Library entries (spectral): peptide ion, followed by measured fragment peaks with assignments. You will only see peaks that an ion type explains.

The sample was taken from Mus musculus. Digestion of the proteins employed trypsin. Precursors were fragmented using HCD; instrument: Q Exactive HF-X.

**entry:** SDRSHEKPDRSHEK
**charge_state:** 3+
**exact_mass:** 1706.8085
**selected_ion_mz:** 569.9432
| m/z (Th) | norm. int. | label |
| :--- | :--- | :--- |
| 129.102 | 957 | y1-H2O |
| 130.086 | 299 | y1-NH3 |
| 147.113 | 438 | y1 |
| 258.144 | 270 | y2-H2O |
| 276.154 | 180 | y2 |
| 292.134 | 182 | b5^2 |
| 328.676 | 128 | y5^2 |
| 356.655 | 116 | b6^2 |
| 420.702 | 556 | b7^2 |
| 434.718 | 459 | y7^2 |
| 489.758 | 130 | y8-H2O^2 |
| 498.766 | 381 | y8^2 |
| 502.589 | 256 | y12^3 |
| 563.939 | 633 | prec-H2O^3 |
| 564.271 | 950 | prec-NH3^3 |
| 583.257 | 404 | b5 |
| 684.305 | 166 | a6 |
| 712.299 | 765 | b6 |
| 716.837 | 430 | b12^2 |
| 781.362 | 835 | b13^2 |
| 840.394 | 248 | b7 |
| 850.425 | 219 | y7-H2O |
| 868.428 | 999 | y7 |
Est. probability: 99%

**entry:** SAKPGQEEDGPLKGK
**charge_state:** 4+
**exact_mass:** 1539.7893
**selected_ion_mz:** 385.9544
| m/z (Th) | norm. int. | label |
| :--- | :--- | :--- |
| 129.103 | 999 | y1-H2O |
| 130.086 | 104 | y1-NH3 |
| 131.081 | 286 | a2 |
| 141.066 | 100 | b2-H2O |
| 147.112 | 125 | y1 |
| 159.077 | 171 | b2 |
| 204.134 | 153 | y2 |
| 271.685 | 70 | y5^2 |
| 283.141 | 62 | internal-PGQ |
| 297.118 | 72 | internal-GQE-H2O |
| 300.196 | 173 | y6^2 |
| 315.129 | 110 | internal-GQE |
| 332.229 | 127 | y3 |
| 357.713 | 52 | y7^2 |
| 445.313 | 68 | y4 |
| 542.365 | 56 | y5 |
| 599.390 | 97 | y6 |
| 618.810 | 54 | y12-H2O^2 |
| 619.310 | 100 | y12-NH3^2 |
| 627.818 | 145 | y12^2 |
Est. probability: 99%

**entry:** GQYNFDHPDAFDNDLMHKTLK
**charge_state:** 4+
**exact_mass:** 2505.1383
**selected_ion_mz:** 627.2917
| m/z (Th) | norm. int. | label |
| :--- | :--- | :--- |
| 186.087 | 999 | b2 |
| 260.196 | 225 | y2 |
| 304.696 | 201 | y5-H2O^2 |
| 361.243 | 199 | y3 |
| 400.163 | 170 | internal-FDH |
| 489.337 | 312 | y4 |
| 514.203 | 183 | internal-NFDH |
| 550.297 | 193 | y9^2 |
| 681.987 | 181 | y17^3 |
| 682.320 | 251 | y17^3 iso1 |
| 716.862 | 164 | y12^2 |
| 757.442 | 555 | y6 |
| 774.354 | 325 | y19^3 |
| 774.693 | 516 | y19^3 iso1 |
| 822.903 | 840 | y14^2 |
| 1099.591 | 162 | y9 |
| 1214.610 | 165 | y10 |
Est. probability: 99%

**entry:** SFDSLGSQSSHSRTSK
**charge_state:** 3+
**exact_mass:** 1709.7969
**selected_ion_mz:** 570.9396
| m/z (Th) | norm. int. | label |
| :--- | :--- | :--- |
| 120.081 | 156 | Imm-F |
| 129.102 | 337 | y1-H2O |
| 130.086 | 48 | y1-NH3 |
| 147.112 | 105 | y1 |
| 207.112 | 999 | a2 |
| 216.097 | 57 | internal-SQ |
| 235.107 | 205 | b2 |
| 263.102 | 50 | internal-FD |
| 350.133 | 82 | b3 |
| 437.163 | 42 | b4 |
| 552.772 | 64 | y10^2 |
| 572.771 | 45 | y11-NH3^2 |
| 578.324 | 77 | y5 |
| 581.284 | 335 | y11^2 |
| 637.823 | 136 | y12^2 |
| 672.329 | 34 | y13-H2O^2 |
| 681.339 | 366 | y13^2 |
| 715.382 | 55 | y6 |
| 729.843 | 129 | y14-H2O^2 |
| 738.853 | 632 | y14^2 |
| 802.412 | 32 | y7 |
| 889.439 | 111 | y8 |
Est. probability: 99%